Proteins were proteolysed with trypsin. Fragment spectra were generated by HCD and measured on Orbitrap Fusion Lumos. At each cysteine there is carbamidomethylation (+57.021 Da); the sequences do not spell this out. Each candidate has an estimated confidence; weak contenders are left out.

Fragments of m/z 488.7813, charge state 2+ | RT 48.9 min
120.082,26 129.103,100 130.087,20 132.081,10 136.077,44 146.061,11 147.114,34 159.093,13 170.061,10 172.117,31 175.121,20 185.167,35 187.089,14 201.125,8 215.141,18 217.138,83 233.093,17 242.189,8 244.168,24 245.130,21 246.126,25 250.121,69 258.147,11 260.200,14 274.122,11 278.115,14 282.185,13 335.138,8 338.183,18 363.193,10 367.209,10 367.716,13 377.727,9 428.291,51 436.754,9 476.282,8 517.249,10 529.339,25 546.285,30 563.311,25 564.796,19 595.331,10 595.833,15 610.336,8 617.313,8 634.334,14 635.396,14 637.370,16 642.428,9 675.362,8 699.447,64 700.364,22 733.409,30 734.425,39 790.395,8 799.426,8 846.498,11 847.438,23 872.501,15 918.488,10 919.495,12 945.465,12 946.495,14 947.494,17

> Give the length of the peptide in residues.
9 residues in total.

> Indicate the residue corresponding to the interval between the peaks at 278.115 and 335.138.
The separation is 57.023, consistent with glycine (G) at residue mass 57.021.

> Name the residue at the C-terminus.
The residue is lysine (K).

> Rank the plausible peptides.
NYGITPALK (confidence 99%)

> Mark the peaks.
y1 (147.11), y2 (260.20), y4 (428.29), y5 (529.34), y6 (642.43), y7 (699.45), b2 (278.12), b3 (335.14), y1-H2O (129.10), y1-NH3 (130.09), y2-H2O (242.19), a2 (250.12), int. PAL (282.19), immonium Y (136.08)

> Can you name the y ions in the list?
y1, y2, y4, y5, y6 and y7.